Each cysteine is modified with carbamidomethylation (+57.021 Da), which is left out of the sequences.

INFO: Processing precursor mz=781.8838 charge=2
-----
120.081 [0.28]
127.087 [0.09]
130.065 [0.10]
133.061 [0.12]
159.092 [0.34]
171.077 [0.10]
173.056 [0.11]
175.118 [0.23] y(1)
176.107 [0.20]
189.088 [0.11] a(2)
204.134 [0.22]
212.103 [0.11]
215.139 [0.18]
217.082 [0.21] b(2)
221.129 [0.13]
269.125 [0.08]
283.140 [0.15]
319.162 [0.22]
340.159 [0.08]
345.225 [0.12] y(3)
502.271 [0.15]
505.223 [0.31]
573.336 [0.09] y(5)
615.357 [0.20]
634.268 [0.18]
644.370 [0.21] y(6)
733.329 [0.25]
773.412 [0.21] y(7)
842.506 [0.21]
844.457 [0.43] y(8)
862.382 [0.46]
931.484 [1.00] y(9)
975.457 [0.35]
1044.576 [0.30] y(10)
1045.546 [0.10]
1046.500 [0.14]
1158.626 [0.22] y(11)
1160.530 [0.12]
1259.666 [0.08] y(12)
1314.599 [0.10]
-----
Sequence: TDSTNLSAEAVEAVR - 99%
Modifications: none
Molecular formula: C63H107N19O27
Precursor mass error: -3.4 ppm
Backbone bonds with an ion: 11 of 14
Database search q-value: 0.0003
Protein match: DNA topoisomerase 1 (topA, A0ABR9Z524)
Location: 329-343
Measured neutral mass: 1561.753 Da
Order taken from the database: T1-D2, V11-E12, A13-V14

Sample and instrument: Species in the dataset: Vibrio anguillarum and Elsinorevirus NO16. Recorded for this sample: strain: NO16; material: purified virions; extract: S-Trap trypsin digestion; genome: MH730557. Enzymatic digestion was performed using trypsin. Which instrument and fragmentation? Orbitrap Exploris 240 and HCD.